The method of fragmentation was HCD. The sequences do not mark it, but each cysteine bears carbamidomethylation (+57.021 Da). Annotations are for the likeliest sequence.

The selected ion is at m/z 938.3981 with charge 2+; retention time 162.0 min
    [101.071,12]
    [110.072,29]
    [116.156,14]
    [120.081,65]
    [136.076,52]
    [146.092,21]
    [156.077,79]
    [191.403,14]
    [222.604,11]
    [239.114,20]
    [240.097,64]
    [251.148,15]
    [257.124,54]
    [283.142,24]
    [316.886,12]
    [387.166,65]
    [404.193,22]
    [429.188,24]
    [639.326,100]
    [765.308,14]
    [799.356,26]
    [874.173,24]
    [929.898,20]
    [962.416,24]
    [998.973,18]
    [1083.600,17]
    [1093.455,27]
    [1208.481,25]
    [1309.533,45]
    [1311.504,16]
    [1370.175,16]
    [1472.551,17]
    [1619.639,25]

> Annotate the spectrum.
156.077 y1, 429.188 y3, 639.326 y5, 799.356 y6, 962.416 y7, 1093.455 y8, 1208.481 y9, 1309.533 y10, 1619.639 y12, 257.124 b2, 404.193 b3, 251.148 y2-H2O, 239.114 b2-H2O, 240.097 b2-NH3, 387.166 b3-NH3, 765.308 b6-H2O, 101.071 a1, 929.898 precursor-NH3 2+, 110.072 immonium H, 120.081 immonium F, 136.076 immonium Y

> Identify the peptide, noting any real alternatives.
QQFYTDMYCPICLH
Certainty: 0.99
Also possible: none found

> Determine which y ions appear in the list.
y1, y3, y5, y6, y7, y8, y9, y10 and y12.

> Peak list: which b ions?
b2 and b3.

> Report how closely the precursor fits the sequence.
Using the theoretical m/z of 938.3968, one obtains an error of +1.4 ppm.

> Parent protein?
E3 ubiquitin-protein ligase RNF170 (RNF170, Q96K19), residues 79 to 92.